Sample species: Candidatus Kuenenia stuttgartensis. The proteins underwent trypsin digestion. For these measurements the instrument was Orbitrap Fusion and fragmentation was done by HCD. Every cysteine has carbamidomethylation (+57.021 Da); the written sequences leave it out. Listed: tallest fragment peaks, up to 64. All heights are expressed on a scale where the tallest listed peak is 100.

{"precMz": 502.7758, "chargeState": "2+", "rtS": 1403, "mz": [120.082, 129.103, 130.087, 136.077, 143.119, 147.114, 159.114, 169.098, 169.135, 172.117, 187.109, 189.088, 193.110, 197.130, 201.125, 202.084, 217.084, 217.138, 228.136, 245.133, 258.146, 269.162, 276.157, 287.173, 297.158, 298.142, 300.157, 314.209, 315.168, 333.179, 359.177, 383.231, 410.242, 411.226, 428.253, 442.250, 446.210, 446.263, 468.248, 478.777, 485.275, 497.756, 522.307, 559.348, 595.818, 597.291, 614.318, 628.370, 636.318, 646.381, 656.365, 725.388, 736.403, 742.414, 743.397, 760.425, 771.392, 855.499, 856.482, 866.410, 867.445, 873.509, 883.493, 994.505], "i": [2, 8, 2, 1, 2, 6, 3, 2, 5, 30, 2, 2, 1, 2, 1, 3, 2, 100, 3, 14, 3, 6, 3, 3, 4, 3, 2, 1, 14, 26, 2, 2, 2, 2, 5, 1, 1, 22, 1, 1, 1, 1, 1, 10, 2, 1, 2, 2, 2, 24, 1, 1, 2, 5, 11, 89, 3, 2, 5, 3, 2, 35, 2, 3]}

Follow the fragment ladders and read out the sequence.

Precursor m/z 502.7758, charge 2+, neutral mass 1003.537 Da.

Starting from water plus a proton (19.018), the y series reads from the C-terminus:
y1 147.114: +128.096 = K
y2 276.157: +129.043 = E
y3 333.179: +57.022 = G
y4 446.263: +113.084 = L/I
y5 559.348: +113.085 = L/I
y6 646.381: +87.033 = S
y7 760.425: +114.044 = N
y8 873.509: +113.084 = L/I
Gap between the last y ion and the whole peptide (MH+): 131.04 = M

b ladder, starting at 1.007 for a proton, read from the N-terminus:
b2 245.133: +244.126 = a gap consistent with F + P, or L/I + M
b3 359.177: +114.044 = N
b4 446.210: +87.033 = S

The peptide MLNSLLGEK is the match, with a theoretical mass of 1003.537 Da. Note that the steps do not separate L from I.

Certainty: almost certain
Peaks accounted for: 147.114 [y1 +K], 276.157 [y2 +E], 333.179 [y3 +G], 446.263 [y4 +L], 559.348 [y5 +L], 646.381 [y6 +S], 760.425 [y7 +N], 873.509 [y8 +L], 245.133 [b2 +ML], 359.177 [b3 +N], 446.210 [b4 +S], 129.103 [y1-18], 130.087 [y1-17], 258.146 [y2-18], 315.168 [y3-18], 428.253 [y4-18], 628.370 [y6-18], 742.414 [y7-18], 743.397 [y7-17], 855.499 [y8-18], 856.482 [y8-17], 217.138 [a2], 201.125 [int(SL)], 202.084 [int(NS)], 228.136 [int(LN)], 300.157 [int(LGE)], 314.209 [int(SLL)]